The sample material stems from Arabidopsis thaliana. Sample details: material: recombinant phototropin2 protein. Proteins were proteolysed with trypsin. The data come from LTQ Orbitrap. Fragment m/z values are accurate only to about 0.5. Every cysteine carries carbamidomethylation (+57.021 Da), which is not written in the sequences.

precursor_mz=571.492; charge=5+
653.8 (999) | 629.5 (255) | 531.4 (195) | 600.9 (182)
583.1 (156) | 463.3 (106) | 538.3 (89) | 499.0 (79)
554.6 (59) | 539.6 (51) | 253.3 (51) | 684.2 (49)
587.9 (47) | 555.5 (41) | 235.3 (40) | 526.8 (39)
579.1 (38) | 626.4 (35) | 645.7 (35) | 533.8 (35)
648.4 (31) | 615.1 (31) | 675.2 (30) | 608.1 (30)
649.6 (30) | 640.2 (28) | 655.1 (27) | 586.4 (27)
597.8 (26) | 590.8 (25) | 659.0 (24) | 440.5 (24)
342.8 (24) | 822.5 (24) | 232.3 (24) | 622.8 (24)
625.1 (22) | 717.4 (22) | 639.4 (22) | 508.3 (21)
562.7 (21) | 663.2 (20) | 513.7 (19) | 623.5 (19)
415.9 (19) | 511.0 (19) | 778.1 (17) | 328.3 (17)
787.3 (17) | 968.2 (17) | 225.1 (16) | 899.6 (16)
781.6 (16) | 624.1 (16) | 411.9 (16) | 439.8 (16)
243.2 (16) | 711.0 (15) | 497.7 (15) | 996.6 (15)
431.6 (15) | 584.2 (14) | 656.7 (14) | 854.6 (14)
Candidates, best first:
1. PDANTRPEDLWAAHSKPVYPLPHNK, 95%
Elemental formula: C129H193N37O37; Explained intensity: 8%; Backbone bonds with an ion: 2 of 24; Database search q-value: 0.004; Observed mass: 2852.424 Da
What each peak is:
- b17 3+, 629.5
- b11 2+, 648.4